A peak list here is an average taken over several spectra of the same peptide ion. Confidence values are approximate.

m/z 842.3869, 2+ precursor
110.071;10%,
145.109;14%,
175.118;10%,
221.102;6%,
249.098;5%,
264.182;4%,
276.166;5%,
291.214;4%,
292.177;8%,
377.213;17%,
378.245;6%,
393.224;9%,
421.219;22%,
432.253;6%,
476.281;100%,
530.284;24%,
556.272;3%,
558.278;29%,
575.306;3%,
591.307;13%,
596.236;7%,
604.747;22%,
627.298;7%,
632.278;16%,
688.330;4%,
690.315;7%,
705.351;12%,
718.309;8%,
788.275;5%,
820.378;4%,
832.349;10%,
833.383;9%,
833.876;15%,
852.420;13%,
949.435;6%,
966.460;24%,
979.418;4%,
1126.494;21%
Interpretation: [iTRAQ4plex]-FEHC[Carbamidomethyl]NFNDVTTR
How sure: 99%
Modified residues: an iTRAQ 4-plex tag on the N-terminus and carbamidomethylation on C4
Molecular formula: C69[13C]3H106N21[15N]O23S
Stretches of unproven order: none
Ion assignments: y1 175.118, y2 276.166, y3 377.213, y4 476.281, y5 591.307, y6 705.351, y7 852.420, y8 966.460, y9 1126.494, y10^2 632.278, b1 292.177, b2 421.219, b3 558.278, b4 718.309, b5 832.349, b6 979.418, b8^2 604.747, y6-17 688.330, y8-17 949.435, b8-17^2 596.236, a1 264.182, a2 393.224, a3 530.284, a4 690.315, precursor-18^2 833.383, precursor-17^2 833.876, imm. H 110.071, intact tag 145.109

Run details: The sample was obtained from Plasmodium falciparum. Frag. method: HCD.